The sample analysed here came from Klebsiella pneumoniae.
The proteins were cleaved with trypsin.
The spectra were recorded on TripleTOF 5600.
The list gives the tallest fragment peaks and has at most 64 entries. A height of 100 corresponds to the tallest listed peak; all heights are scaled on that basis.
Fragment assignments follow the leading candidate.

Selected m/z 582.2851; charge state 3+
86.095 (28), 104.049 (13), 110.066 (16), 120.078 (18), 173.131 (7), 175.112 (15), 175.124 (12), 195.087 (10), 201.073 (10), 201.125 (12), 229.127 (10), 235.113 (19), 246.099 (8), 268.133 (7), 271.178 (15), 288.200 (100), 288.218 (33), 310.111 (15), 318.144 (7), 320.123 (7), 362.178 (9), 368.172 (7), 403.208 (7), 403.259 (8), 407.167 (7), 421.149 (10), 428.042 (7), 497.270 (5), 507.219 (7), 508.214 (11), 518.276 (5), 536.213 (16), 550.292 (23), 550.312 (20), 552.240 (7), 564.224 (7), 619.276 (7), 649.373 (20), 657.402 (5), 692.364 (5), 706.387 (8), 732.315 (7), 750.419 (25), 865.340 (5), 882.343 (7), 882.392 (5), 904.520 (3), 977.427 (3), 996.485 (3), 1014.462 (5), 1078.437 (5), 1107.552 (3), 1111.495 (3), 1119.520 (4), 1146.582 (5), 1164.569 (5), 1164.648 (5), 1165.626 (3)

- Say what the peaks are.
  288.20 is y2 +LR; 550.29 is y4 +FD; 649.37 is y5 +V; 750.42 is y6 +T; 1107.55 is y9 +DEI; 1164.57 is y10 +G; 882.34 is b8; 271.18 is y2-NH3; 1146.58 is y10-H2O; 564.22 is b5-NH3; 977.43 is b9-H2O; 1078.44 is b10-H2O; 310.11 is HGD internal; 86.10 is immonium L/I; 104.05 is immonium M; 120.08 is immonium F

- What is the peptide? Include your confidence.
  MNTPHGDEITVFDLR (prob. 0.99)

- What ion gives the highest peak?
  m/z 288.200 is identified as y2, representing the last 2 residues (LR), charge 1+.

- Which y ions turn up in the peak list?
  y2, y4, y5, y6, y9 and y10.

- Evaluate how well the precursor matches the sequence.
  Referenced to the computed m/z of 582.2823, the error is +4.8 ppm.